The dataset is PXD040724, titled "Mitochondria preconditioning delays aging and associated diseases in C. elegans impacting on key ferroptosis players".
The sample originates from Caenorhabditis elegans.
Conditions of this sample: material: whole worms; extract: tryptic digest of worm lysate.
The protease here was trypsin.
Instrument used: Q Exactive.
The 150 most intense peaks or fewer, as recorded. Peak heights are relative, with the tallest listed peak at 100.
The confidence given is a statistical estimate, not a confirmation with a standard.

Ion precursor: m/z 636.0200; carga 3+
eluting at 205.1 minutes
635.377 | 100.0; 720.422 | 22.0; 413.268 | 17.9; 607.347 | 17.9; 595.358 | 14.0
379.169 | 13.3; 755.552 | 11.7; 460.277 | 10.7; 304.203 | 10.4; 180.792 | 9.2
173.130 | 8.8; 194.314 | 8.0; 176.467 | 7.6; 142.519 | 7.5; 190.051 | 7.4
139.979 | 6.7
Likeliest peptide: VNTLSLAMINELFAELK
Conf.: weak, 60%
Lower-ranked matches: another sequence or form [weak, 40%]
Neutral mass: 1905.038 Da
Assigned peaks: 720.422 -> y6; 607.347 -> y5; 460.277 -> y4